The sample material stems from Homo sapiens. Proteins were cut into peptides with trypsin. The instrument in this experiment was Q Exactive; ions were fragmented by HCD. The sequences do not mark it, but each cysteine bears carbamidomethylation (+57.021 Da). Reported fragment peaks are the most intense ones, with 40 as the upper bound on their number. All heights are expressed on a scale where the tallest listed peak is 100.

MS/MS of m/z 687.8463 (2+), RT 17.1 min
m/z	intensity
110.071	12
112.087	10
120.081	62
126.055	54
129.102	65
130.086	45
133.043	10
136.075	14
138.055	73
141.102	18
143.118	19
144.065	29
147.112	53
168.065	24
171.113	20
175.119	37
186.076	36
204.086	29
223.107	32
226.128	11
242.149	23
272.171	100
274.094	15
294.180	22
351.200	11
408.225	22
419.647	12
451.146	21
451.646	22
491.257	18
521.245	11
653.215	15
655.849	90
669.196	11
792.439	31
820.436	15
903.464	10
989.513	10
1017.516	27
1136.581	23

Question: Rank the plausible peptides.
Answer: SYNRVTVM[+15.9949]GGFK (confidence 99%)

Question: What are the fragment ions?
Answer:
immonium R-NH3	112.087
immonium F	120.081
y1-H2O	129.102
y1-NH3	130.086
immonium Y	136.075
y1	147.112
a2	223.107
y2	294.180
y3	351.200
y4	408.225
y5-CH4SO	491.257
b4	521.245
precursor-CH4SO^2+	655.849
a7	792.439
b7	820.436
b8-CH4SO	903.464

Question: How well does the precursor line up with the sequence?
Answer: Using the theoretical m/z of 687.8454, one obtains an error of +1.4 ppm.

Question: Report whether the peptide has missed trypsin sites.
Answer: 1 altogether: after R4.

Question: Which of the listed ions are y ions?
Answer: y1, y2, y3 and y4.

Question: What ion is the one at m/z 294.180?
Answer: The peak at m/z 294.180 is assigned to y2, which represents the last 2 residues (FK), charge 1+.